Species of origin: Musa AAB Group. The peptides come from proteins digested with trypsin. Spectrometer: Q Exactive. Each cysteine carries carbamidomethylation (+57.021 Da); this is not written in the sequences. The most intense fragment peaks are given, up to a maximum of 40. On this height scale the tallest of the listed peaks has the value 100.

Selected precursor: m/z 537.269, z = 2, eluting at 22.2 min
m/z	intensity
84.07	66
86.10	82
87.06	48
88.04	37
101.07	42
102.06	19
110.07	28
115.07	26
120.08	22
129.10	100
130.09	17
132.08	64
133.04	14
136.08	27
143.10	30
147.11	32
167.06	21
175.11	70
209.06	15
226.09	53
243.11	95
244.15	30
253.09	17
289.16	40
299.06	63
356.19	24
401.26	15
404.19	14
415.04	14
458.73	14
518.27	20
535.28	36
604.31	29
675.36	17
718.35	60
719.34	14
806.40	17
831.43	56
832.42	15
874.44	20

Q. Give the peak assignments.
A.
m/z 289.16: y2 +NR
m/z 404.19: y3 +D
m/z 604.31: y5 +SI
m/z 718.35: y6 +N
m/z 831.43: y7 +L
m/z 243.11: b2 +NQ
m/z 356.19: b3 +L
m/z 87.06: a1
m/z 86.10: Imm-L/I
m/z 88.04: Imm-D
m/z 101.07: Imm-Q

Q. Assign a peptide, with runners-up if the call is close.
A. NQLNSIDNR (confident)

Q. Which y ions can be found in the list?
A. y2, y3, y5, y6 and y7.

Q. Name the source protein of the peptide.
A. Endoplasmic reticulum transmembrane protein (GSMUA_153650.1, A0A804JDP6, Musa acuminata), residues 203 to 211; it is shared, with other genes numbering 1.